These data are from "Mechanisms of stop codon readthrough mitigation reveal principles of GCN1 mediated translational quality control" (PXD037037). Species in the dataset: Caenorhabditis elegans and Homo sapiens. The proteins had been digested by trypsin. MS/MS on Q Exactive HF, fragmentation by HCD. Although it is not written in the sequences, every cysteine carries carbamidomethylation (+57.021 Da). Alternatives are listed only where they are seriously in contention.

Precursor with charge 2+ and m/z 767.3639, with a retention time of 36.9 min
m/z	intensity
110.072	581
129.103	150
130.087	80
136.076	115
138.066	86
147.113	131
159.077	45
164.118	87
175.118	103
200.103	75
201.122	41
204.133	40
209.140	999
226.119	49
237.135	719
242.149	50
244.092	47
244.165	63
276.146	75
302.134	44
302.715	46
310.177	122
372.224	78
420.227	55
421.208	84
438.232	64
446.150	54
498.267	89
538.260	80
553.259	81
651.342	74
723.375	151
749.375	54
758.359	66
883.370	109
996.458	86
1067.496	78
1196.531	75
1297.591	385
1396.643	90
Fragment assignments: y1 +K (147.113), y2 +Y (310.177), y3 +Q (438.232), y4 +D (553.259), y7 +SNE (883.370), y8 +I (996.458), y9 +A (1067.496), y10 +E (1196.531), y11 +T (1297.591), y12 +V (1396.643), b2 +HV (237.135), b5 +TEA (538.260), b6 +I (651.342), y1-H2O (129.103), y1-NH3 (130.087), y3-NH3 (421.208), a2 (209.140), precursor-H2O++ (758.359), int VT (201.122), int NE (244.092), int TEA (302.134), int SNED (446.150), immonium H (110.072), immonium Y (136.076)
Proposed sequence: HVTEAISNEDQYK - high, 99%
PTMs: none | Formula: C65H100N18O25 | Mass error: +1.7 ppm | Share of listed intensity explained: 79% | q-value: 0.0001 | From protein: PH domain-containing protein (obr-3, Q8MPR9) | Location: 585-597 | Observed mass: 1532.713 Da | Residues the ladder does not order: S7-E9